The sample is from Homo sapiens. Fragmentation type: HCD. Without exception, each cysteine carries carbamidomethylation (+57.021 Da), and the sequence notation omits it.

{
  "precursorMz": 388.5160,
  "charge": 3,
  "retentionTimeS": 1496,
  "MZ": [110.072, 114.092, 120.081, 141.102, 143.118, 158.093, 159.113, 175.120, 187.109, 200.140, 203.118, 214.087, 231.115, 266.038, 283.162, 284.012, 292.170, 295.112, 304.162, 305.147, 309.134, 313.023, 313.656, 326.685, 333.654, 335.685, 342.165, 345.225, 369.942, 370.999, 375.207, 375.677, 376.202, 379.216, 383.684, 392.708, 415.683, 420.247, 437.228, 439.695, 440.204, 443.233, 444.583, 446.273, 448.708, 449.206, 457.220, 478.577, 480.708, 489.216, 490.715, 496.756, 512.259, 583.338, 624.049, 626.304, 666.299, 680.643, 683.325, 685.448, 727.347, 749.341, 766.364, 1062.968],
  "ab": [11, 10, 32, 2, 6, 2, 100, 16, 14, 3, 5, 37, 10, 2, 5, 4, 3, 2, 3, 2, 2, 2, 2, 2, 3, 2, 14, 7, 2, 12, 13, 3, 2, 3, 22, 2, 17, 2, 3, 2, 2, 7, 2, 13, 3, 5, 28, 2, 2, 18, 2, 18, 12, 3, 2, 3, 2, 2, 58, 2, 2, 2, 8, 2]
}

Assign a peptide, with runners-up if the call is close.
SVFM(ox)GNHAER [very strong]

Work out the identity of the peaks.
mz,ion
110.072,immonium H
120.081,immonium F
158.093,y1-NH3
159.113,a2
175.120,y1
187.109,b2
295.112,FM(ox) internal
304.162,y2
309.134,GNH internal
313.656,y5^2+
333.654,y6-NH3^2+
342.165,y6^2+
383.684,y7-CH4SO^2+
415.683,y7^2+
457.220,y8-CH4SO^2+
480.708,y8-NH3^2+
489.216,y8^2+
512.259,y4
626.304,y5
666.299,y6-NH3
683.325,y6
766.364,y7-CH4SO

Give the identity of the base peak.
The signal at m/z 159.113 corresponds to a2, namely the first 2 residues (SV), charge 1+, minus CO.

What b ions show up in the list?
b2.